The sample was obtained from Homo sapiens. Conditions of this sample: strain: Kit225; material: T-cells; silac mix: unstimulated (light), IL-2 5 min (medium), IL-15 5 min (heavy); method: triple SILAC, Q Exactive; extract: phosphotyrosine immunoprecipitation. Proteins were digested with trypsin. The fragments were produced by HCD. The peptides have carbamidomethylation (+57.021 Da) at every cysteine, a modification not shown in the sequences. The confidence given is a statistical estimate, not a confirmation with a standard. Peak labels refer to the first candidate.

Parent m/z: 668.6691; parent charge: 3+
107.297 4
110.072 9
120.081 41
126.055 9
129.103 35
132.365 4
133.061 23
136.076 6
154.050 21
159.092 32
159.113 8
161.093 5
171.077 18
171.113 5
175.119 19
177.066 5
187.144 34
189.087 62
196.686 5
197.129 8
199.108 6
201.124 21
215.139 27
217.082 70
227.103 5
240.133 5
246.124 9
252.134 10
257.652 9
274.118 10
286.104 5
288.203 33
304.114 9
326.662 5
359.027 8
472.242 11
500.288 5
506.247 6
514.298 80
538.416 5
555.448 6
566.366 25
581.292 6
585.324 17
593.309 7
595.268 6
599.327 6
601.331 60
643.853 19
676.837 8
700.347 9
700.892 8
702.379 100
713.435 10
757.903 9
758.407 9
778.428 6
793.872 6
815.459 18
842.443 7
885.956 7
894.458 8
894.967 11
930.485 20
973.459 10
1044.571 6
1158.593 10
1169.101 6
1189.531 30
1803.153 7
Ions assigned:
y6: 702.379
y4: 514.298
b2: 217.082
a2: 189.087
y5: 601.331
int. IT-CO: 187.144
y2: 288.203
immonium W: 159.092
b10: 1189.531
int. IT: 215.139
y8: 930.485
y11²⁺: 643.853
y1: 175.119
y7: 815.459
int. N(+0.98)LKD: 472.242
y15²⁺ 13C: 894.967
y10: 1158.593
int. SW: 274.118
y13²⁺ 13C: 758.407
b3: 304.114
int. SW-CO: 246.124
y13²⁺: 757.903
y4²⁺: 257.652
int. IT-H2O: 197.129
y15²⁺: 894.458
y15-NH3²⁺: 885.956
y14-NH3²⁺: 842.443
b10²⁺: 595.268
int. PE-CO: 199.108
b3-H2O: 286.104
int. PE: 227.103
Peptide call: SESWN(+0.98)LKDLDITSPELR
ID confidence: 0.99
Modified residues: deamidation on N5; Formula: C87H138N22O32; Calculated monoisotopic mass: 2002.9848 Da; Precursor mass error: +0.4 ppm; Intensity explained: 65%; Backbone bonds with an ion: 12 of 16; Protein match: E3 ubiquitin-protein ligase TRIM21 (TRIM21, P19474); Position in protein: 254-270; Taxon: Homo sapiens; Observed mass: 2002.985 Da; Residues the ladder does not order: S1-E2, N5-L6, D8-L9, P14-E15